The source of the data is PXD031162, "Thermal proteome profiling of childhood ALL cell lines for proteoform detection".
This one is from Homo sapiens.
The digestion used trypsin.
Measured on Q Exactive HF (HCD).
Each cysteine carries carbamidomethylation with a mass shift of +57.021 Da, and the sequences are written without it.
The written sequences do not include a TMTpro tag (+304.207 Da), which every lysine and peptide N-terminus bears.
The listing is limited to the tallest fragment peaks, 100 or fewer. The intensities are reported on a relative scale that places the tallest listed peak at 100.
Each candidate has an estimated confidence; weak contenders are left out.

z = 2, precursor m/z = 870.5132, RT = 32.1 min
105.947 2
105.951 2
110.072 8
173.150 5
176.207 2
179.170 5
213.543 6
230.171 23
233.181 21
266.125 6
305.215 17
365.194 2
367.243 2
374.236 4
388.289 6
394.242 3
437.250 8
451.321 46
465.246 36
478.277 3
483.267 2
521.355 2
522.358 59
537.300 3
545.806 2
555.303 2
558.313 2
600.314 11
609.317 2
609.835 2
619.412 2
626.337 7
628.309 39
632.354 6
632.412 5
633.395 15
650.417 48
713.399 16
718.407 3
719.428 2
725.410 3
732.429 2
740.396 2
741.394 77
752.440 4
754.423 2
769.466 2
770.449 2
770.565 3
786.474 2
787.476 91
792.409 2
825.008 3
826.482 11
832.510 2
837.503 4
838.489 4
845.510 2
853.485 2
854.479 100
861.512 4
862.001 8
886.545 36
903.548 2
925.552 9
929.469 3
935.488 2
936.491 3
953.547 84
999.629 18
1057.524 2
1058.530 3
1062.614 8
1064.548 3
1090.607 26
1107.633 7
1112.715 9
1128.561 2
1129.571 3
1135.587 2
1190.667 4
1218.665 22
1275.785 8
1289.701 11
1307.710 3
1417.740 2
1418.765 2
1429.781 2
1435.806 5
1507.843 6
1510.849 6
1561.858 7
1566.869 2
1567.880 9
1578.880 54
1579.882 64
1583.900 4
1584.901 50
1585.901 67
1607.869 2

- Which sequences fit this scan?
  CYLLVHQAK
Confidence: very high

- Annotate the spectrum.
  110.072: H immonium; 266.125: HQ internal; 305.215: intact tag; 365.194: VHQ internal; 394.242: y4^2+; 437.250: a1; 451.321: y1; 465.246: b1; 478.277: LVHQ internal; 522.358: y2; 545.806: b6^2+; 600.314: a2; 609.835: b7^2+; 628.309: b2; 633.395: y3-NH3; 650.417: y3; 713.399: a3; 741.394: b3; 769.466: y4-H2O; 770.449: y4-NH3; 787.476: y4; 826.482: a4; 854.479: b4; 861.512: parent-H2O^2+; 862.001: parent-NH3^2+; 886.545: y5; 925.552: a5; 953.547: b5; 999.629: y6; 1062.614: a6; 1090.607: b6; 1112.715: y7; 1190.667: a7; 1218.665: b7; 1275.785: y8; 1289.701: b8

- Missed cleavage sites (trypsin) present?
  No missed cleavages.

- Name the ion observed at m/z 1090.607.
  Ion b6 is the peak at m/z 1090.607: the first 6 residues (CYLLVH), charge 1+.

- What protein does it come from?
  RNA cytosine C(5)-methyltransferase NSUN2 (NSUN2, Q08J23), residues 221 to 229.

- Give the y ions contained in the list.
  y1, y2, y3, y4, y5, y6, y7 and y8.